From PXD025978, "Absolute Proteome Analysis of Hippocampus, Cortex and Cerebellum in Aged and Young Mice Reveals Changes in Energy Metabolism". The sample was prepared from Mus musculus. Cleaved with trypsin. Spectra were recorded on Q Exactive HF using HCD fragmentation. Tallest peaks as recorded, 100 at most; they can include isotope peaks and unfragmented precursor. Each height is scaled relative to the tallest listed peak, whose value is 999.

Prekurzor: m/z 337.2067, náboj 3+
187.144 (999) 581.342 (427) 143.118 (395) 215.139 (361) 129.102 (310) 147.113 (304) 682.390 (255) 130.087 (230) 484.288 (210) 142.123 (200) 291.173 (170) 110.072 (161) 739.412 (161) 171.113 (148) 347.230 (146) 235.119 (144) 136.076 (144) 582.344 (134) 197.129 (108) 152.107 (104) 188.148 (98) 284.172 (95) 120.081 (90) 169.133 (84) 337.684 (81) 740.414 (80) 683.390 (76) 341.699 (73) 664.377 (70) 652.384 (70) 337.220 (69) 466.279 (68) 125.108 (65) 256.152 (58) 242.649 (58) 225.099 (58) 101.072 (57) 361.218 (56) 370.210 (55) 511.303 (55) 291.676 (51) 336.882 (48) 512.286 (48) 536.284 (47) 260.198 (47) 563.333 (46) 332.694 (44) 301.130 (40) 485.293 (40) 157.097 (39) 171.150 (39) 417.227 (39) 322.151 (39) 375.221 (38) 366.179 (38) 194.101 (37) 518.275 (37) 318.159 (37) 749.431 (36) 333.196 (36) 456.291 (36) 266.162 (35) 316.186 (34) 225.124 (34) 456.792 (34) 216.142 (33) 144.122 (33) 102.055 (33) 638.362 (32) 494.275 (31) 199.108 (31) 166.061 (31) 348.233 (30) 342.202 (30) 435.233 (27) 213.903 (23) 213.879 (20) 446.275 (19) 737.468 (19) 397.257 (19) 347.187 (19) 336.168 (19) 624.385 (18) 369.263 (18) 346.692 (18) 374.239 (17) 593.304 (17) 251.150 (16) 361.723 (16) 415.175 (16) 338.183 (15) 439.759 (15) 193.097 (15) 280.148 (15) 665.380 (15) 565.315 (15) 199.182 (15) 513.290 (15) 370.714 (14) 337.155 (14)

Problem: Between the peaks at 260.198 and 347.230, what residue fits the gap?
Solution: The gap is 87.032, which matches serine (S), residue mass 87.032.

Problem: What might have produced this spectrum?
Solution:
1. LTLTPHSLK - high, 99%

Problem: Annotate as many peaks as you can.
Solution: a2+ = 187.14; y5+ = 581.34; b2+ = 215.14; y1-H2O+ = 129.10; y1+ = 147.11; y6+ = 682.39; y1-NH3+ = 130.09; y4+ = 484.29; y5++ = 291.17; H immonium = 110.07; int(TP-CO) = 171.11; y3+ = 347.23; int(PH) = 235.12; y5+ M+1 = 582.34; b2-H2O+ = 197.13; a2+ M+1 = 188.15; y6+ M+1 = 683.39; y6++ = 341.70; y6-H2O+ = 664.38; y4-H2O+ = 466.28; y4++ = 242.65; int(HS) = 225.10; y5++ M+1 = 291.68; y2+ = 260.20; y5-H2O+ = 563.33; y6-H2O++ = 332.69; y4+ M+1 = 485.29; int(PHS) = 322.15; int(TPH-H2O) = 318.16; y6-H2O++ M+1 = 333.20; int(TLT) = 316.19; b2+ M+1 = 216.14; int(TP) = 199.11; y3+ M+1 = 348.23; y6++ M+1 = 342.20; int(PHSL) = 435.23; int(TPH) = 336.17; int(HSL) = 338.18; y8-H2O++ = 439.76; y6-H2O+ M+1 = 665.38

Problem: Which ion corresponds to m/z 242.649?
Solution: The annotation at m/z 242.649 is y4++, which stands for the last 4 residues (HSLK), charge 2+.

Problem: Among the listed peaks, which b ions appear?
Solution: b2.

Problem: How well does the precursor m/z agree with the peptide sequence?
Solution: The expected m/z is 337.2062, making the error +1.5 ppm.